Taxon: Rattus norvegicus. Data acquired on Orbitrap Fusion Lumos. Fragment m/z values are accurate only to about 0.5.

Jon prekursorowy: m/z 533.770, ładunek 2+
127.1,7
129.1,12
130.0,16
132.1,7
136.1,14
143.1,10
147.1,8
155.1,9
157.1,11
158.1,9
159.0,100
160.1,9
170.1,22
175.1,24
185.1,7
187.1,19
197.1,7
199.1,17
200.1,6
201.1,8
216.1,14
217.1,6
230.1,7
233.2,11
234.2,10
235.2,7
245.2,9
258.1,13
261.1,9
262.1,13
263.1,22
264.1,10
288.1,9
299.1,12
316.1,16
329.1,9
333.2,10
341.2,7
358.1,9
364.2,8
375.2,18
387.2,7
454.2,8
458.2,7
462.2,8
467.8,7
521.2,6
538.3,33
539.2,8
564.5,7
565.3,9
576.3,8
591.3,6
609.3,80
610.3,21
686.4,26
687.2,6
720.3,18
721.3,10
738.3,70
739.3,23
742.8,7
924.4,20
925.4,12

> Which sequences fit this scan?
AAADLS(+79.97)ALVR
Confidence in the match: 98%
Competing matches: -

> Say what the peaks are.
143.1 is b2+ | 157.1 is y1-H2O+ | 175.1 is y1+ | 329.1 is b4+ | 387.2 is y3+ | 458.2 is y4+ | 591.3 is b6-H2O+ | 609.3 is b6+ | 610.3 is b6+ isotope | 720.3 is y6-H2O+ | 721.3 is y6-H2O+ isotope | 738.3 is y6+ | 739.3 is y6+ isotope | 924.4 is y8+ | 925.4 is y8+ isotope

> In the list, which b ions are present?
b2, b4 and b6.

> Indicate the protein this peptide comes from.
PDZ domain-containing protein MAGIX (Magix, Q6AYQ0), residues 44 to 53.

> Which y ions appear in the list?
y1, y3, y4, y6 and y8.

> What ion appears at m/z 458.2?
The ion y4+ accounts for m/z 458.2: the last 4 residues (ALVR), charge 1+.